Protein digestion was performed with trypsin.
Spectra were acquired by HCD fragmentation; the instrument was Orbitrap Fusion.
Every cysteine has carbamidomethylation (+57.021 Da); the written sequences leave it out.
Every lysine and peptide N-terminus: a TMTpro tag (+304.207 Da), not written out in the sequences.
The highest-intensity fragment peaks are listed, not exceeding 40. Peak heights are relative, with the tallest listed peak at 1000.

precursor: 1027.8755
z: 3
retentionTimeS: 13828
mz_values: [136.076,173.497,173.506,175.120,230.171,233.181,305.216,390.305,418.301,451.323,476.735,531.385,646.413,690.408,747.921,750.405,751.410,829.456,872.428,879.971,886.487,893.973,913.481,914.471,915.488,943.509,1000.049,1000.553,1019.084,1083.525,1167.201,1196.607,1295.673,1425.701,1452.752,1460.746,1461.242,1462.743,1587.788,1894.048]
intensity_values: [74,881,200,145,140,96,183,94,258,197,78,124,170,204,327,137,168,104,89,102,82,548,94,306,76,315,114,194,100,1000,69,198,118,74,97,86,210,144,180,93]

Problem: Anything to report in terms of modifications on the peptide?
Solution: Nope.

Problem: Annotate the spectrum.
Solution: imm. Y (136.076); y1 (175.120); tag ion (305.216); a1 (390.305); b1 (418.301); b2 (531.385); b3 (646.413); b7++ (690.408); b8++ (747.921); b9++ (829.456); y7 (872.428); b10++ (893.973); b11++ (943.509); b12++ (1000.049); b12++ iso1 (1000.553); y9 (1083.525); y10 (1196.607); y11 (1295.673); y13 (1587.788)

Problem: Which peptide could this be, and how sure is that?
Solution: IIDKEGDDYEVLPNSNFYVSR
Estimated confidence: 99%